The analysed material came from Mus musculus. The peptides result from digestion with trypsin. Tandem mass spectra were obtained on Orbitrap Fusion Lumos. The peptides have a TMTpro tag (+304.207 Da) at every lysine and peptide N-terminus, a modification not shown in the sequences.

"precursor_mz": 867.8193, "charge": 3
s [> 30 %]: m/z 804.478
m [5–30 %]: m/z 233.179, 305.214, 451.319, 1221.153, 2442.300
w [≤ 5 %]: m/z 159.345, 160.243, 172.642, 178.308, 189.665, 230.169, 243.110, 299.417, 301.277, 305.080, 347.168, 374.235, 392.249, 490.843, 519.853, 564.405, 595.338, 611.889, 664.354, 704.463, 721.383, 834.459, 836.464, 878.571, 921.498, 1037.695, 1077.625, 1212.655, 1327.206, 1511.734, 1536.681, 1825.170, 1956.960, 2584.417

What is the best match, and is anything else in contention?
- SQGSGLSSGGAGEGQGPKK [secure]

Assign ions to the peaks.
451.319	y1
490.843	y3(2+)
1037.695	y4
611.889	y6(2+)
392.249	b1
664.354	b4
721.383	b5
834.459	b6
921.498	b7
305.214	whole tag

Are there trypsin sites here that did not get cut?
1, after K18.

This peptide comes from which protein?
Bifunctional glutamate/proline--tRNA ligase (Eprs1, Q8CGC7), residues 992 to 1010.

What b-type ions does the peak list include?
b1, b4, b5, b6 and b7.